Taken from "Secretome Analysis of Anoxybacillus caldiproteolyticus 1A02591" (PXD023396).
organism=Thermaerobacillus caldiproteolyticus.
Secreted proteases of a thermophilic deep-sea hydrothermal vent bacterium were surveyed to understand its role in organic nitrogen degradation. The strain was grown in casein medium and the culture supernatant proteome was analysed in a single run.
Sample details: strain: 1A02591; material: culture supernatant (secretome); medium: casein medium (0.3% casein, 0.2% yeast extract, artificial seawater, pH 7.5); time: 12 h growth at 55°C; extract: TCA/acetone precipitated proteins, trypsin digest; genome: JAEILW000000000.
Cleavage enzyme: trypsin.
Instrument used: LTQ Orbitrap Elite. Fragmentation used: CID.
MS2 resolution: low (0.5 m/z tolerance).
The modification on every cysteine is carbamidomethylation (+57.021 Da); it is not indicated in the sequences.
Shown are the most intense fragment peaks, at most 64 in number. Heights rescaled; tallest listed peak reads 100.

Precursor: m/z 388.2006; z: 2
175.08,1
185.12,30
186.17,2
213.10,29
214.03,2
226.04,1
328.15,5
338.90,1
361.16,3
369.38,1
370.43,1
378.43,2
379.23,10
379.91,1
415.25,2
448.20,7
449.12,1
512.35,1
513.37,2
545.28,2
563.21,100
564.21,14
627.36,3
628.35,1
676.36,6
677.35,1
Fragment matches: 175.08 -> y1 | 361.16 -> y3 | 448.20 -> y4 | 563.21 -> y5 | 676.36 -> y6 | 213.10 -> b2 | 328.15 -> b3 | 185.12 -> a2 | 379.23 -> p-18^2 | 449.12 -> y4 M+1 | 564.21 -> y5 M+1 | 677.35 -> y6 M+1
Potential peptides:
1. VLDSGER: confident
Modifications: none; Elemental formula: C31H54N10O13; Error: -0.7 ppm; Matched intensity: 90%; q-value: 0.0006; Protein match: Co-chaperonin GroES (groES, A0A7V9ZA58); Protein positions: 47-53; Taxon: Thermaerobacillus caldiproteolyticus; Measured neutral mass: 774.387 Da